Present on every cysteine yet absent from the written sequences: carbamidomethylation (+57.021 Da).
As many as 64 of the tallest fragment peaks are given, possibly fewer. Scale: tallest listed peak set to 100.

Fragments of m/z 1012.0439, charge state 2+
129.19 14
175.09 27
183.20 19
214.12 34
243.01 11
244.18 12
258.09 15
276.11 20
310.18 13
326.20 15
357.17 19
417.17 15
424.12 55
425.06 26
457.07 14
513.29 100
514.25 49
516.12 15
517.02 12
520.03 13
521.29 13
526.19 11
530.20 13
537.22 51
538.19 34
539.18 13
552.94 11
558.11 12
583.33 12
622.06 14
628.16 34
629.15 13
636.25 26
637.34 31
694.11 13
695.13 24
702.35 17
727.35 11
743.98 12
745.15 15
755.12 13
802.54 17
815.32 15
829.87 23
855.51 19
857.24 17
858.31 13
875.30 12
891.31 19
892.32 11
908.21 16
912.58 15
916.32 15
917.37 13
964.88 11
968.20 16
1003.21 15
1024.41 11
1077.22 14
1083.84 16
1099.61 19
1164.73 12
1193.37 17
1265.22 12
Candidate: [-17.0265]-QVVNLVCQMLQVDPLKR (99%)
PTMs: cyclisation to pyroglutamate on the N-terminus; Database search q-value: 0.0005
Fragment ions:
- y1, 175.09
- y4, 513.29
- y5, 628.16
- y6, 727.35
- y7, 855.51
- y9, 1099.61
- y12++, 743.98
- b3, 310.18
- b4, 424.12
- b5, 537.22
- b6, 636.25
- parent-H2O++, 1003.21
- y5 13C, 629.15

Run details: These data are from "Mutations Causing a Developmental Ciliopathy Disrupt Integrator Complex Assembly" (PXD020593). The study's record names Drosophila melanogaster and Homo sapiens. The sample: strain: S2. Digestion of the proteins employed trypsin. The measurements were made on Orbitrap Fusion. MS2 resolution: low (0.5 m/z tolerance).